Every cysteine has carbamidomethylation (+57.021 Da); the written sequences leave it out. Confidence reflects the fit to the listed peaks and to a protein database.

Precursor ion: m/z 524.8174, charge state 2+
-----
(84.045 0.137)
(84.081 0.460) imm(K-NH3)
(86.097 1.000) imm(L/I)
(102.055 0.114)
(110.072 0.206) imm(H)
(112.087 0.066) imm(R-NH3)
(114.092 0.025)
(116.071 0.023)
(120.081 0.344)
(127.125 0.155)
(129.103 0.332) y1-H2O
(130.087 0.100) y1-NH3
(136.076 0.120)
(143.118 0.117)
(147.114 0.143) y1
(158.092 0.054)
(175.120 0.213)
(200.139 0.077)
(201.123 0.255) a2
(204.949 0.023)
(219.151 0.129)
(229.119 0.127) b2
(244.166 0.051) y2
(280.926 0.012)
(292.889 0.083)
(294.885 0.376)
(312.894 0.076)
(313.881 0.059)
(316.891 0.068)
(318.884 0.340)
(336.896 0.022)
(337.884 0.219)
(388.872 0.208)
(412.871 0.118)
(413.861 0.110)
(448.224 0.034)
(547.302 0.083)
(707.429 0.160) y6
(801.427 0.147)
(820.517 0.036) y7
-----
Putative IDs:
1) DLLGHRLPK - 98%
Chemical formula: C47H81N15O12
Precursor error: +1.3 ppm
Share of listed intensity explained: 46%
Cleavages seen: 4 of 8
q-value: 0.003
Measured neutral mass: 1047.620 Da

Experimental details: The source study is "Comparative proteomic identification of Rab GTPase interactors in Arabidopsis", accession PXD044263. Sample origin: Arabidopsis thaliana. The study sought candidate interactors of post-Golgi Rab GTPases in Arabidopsis roots. GFP-tagged RAB-A5c, RAB-A2a and RAB-G3f were pulled down with anti-GFP beads from crosslinked microsomes, with untagged wild-type Col-0 plants as control, about three replicates per line. Interactor lists were ranked by comparing the proteomes. Sample conditions: strain: Col-0; material: roots; treatment: naphthyl acetic acid; dose: 5 µM; time: 3 days after treatment (17 days growth); medium: 0.3x Murashige and Skoog, 1% sucrose, liquid; extract: anti-GFP co-immunoprecipitation of crosslinked microsomes. Protein digestion was performed with trypsin. For these measurements the instrument was Q Exactive.